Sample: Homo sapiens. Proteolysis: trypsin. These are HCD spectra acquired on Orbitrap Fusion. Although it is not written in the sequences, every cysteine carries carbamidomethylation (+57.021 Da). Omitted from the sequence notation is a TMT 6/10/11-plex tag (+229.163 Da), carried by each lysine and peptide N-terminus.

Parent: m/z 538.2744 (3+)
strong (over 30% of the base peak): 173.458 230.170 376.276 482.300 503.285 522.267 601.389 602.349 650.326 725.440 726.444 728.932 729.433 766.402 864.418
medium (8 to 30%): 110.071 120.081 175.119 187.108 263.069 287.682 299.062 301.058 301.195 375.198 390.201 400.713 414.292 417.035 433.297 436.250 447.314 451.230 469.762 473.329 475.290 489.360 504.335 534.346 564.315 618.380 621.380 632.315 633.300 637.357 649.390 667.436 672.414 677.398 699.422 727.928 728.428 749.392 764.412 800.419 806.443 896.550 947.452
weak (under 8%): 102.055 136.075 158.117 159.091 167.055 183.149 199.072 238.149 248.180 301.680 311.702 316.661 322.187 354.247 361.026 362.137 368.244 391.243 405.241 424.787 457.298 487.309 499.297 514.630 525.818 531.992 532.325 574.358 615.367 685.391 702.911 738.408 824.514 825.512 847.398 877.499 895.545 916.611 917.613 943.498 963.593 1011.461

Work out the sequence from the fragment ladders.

Neutral mass 1611.801 Da (precursor m/z 538.2744, 3+).

Here is the y series, read from the C-terminus and starting from water plus a proton (19.018):
y1 175.119: +156.101 = R
y3 451.230: +276.111 = possibly E + F (order not shown)
y4 522.267: +71.037 = A
y5 650.326: +128.059 = Q
y 1011.461: +361.135 = a gap of unknown composition
The gap from the last y ion to the whole peptide (MH+) is 601.35, which corresponds to a gap of unknown composition

The b ions, taken from the N-terminus, build up from a proton (1.007):
b1 390.201: +389.194 = C(+57.02) with the terminal +229.16
b2 503.285: +113.084 = L/I
b3 602.349: +99.064 = V
b4 749.392: +147.043 = M(+15.99)
b5 864.418: +115.026 = D

Given the precursor mass, the b ion at 864.418 and the y ion at 650.326 break bonds that are 99.07 apart: V

These steps get as far as CLVM[Oxidation]DVQA{276.111}R, leaving the gaps open. Each L may be isoleucine.

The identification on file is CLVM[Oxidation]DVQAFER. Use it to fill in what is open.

- FE: calculated 276.111, observed 276.111
The whole peptide comes to 1611.795 Da, against 1611.801 measured.

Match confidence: confident
Annotation: immonium E (102.055), immonium F (120.081), y1 (175.119), whole tag (230.170), y5-18^2+ (316.661), internal-VM[Oxidation]D (362.137), y6^2+ (375.198), b1 (390.201), y3 (451.230), a2 (475.290), b2 (503.285), y4 (522.267), a3 (574.358), b3 (602.349), y5-18 (632.315), y5-17 (633.300), y5 (650.326), b4-64 (685.391), b4 (749.392), b5-64 (800.419), y7-17 (847.398), b5 (864.418), y8-64 (947.452), y8 (1011.461)